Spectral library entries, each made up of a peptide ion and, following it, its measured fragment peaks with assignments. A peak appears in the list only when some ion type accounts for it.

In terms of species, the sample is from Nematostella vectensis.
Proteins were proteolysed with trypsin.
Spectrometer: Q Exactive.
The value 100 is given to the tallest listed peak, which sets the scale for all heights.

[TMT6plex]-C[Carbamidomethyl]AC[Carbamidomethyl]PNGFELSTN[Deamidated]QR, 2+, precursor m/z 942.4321
- productMz = 112.087 | rel = 10.22 | ann = immonium R-NH3
- productMz = 120.081 | rel = 13.56 | ann = immonium F
- productMz = 158.092 | rel = 10.03 | ann = y1-NH3
- productMz = 175.118 | rel = 64.89 | ann = y1
- productMz = 216.097 | rel = 4.07 | ann = int(N[Deamidated]Q-CO)
- productMz = 230.169 | rel = 86.47 | ann = whole tag
- productMz = 244.092 | rel = 5.67 | ann = int(N[Deamidated]Q)
- productMz = 269.123 | rel = 9.36 | ann = int(PNG)
- productMz = 286.150 | rel = 6.15 | ann = y2-NH3
- productMz = 303.176 | rel = 18.31 | ann = y2
- productMz = 362.204 | rel = 43.07 | ann = a1
- productMz = 390.199 | rel = 88.28 | ann = b1
- productMz = 400.193 | rel = 3.83 | ann = y3-H2O
- productMz = 401.176 | rel = 10.33 | ann = y3-NH3
- productMz = 418.203 | rel = 7.02 | ann = y3
- productMz = 433.241 | rel = 26.32 | ann = a2
- productMz = 461.236 | rel = 53.96 | ann = b2
- productMz = 519.250 | rel = 6.59 | ann = y4
- productMz = 545.230 | rel = 5.35 | ann = int(PNGFE)
- productMz = 593.271 | rel = 58.40 | ann = a3
- productMz = 606.282 | rel = 11.47 | ann = y5
- productMz = 621.266 | rel = 100.00 | ann = b3
- productMz = 719.365 | rel = 27.25 | ann = y6
- productMz = 832.360 | rel = 14.03 | ann = b5
- productMz = 848.407 | rel = 7.39 | ann = y7
- productMz = 889.382 | rel = 18.60 | ann = b6
- productMz = 995.476 | rel = 4.11 | ann = y8
- productMz = 1008.454 | rel = 8.04 | ann = a7
- productMz = 1036.450 | rel = 16.28 | ann = b7
- productMz = 1137.498 | rel = 5.64 | ann = a8
- productMz = 1149.514 | rel = 6.84 | ann = y10-NH3
- productMz = 1165.492 | rel = 31.69 | ann = b8
- productMz = 1166.530 | rel = 13.10 | ann = y10
- productMz = 1245.581 | rel = 7.28 | ann = y11-H2O
- productMz = 1263.592 | rel = 86.08 | ann = y11
- productMz = 1278.576 | rel = 12.63 | ann = b9
- productMz = 1365.606 | rel = 6.67 | ann = b10
- productMz = 1406.598 | rel = 4.96 | ann = y12-NH3
- productMz = 1423.620 | rel = 24.17 | ann = y12
- productMz = 1494.658 | rel = 32.62 | ann = y13
Confidence: 0.90
Could also be: [TMT6plex]-C[Carbamidomethyl]AC[Carbamidomethyl]PNGFELSTNQ[Deamidated]R	0.10

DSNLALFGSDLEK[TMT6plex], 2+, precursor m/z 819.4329
- productMz = 120.081 | rel = 26.44 | ann = immonium F
- productMz = 157.133 | rel = 6.32 | ann = int(LA-CO)
- productMz = 175.071 | rel = 4.69 | ann = a2
- productMz = 184.071 | rel = 5.83 | ann = int(SN-H2O)
- productMz = 185.128 | rel = 13.43 | ann = int(LA)
- productMz = 200.139 | rel = 14.09 | ann = int(NL-CO)
- productMz = 202.082 | rel = 26.93 | ann = int(SN)
- productMz = 228.134 | rel = 18.01 | ann = int(NL)
- productMz = 230.170 | rel = 79.00 | ann = whole tag
- productMz = 233.164 | rel = 11.24 | ann = int(LF-CO)
- productMz = 261.159 | rel = 5.75 | ann = int(LF)
- productMz = 289.113 | rel = 12.00 | ann = a3
- productMz = 297.156 | rel = 4.69 | ann = int(SNL-H2O)
- productMz = 298.212 | rel = 5.92 | ann = int(LAL)
- productMz = 299.098 | rel = 26.07 | ann = b3-H2O
- productMz = 299.171 | rel = 11.54 | ann = int(NLA)
- productMz = 315.165 | rel = 17.49 | ann = int(SNL)
- productMz = 317.108 | rel = 74.02 | ann = b3
- productMz = 376.275 | rel = 100.00 | ann = y1
- productMz = 386.203 | rel = 6.68 | ann = int(SNLA)
- productMz = 402.198 | rel = 19.53 | ann = a4
- productMz = 407.155 | rel = 4.19 | ann = int(FGSD)
- productMz = 412.184 | rel = 10.25 | ann = b4-H2O
- productMz = 430.193 | rel = 44.24 | ann = b4
- productMz = 473.235 | rel = 8.77 | ann = a5
- productMz = 483.220 | rel = 9.76 | ann = b5-H2O
- productMz = 484.202 | rel = 20.15 | ann = b5-NH3
- productMz = 501.230 | rel = 28.83 | ann = b5
- productMz = 505.317 | rel = 37.06 | ann = y2
- productMz = 614.311 | rel = 8.48 | ann = b6
- productMz = 618.401 | rel = 61.43 | ann = y3
- productMz = 733.429 | rel = 19.73 | ann = y4
- productMz = 859.467 | rel = 4.27 | ann = y6-H2O
- productMz = 877.481 | rel = 87.89 | ann = y6
- productMz = 1006.534 | rel = 6.63 | ann = y7-H2O
- productMz = 1024.549 | rel = 58.20 | ann = y7
- productMz = 1137.633 | rel = 24.96 | ann = y8
- productMz = 1208.674 | rel = 13.67 | ann = y9
Confidence: 0.99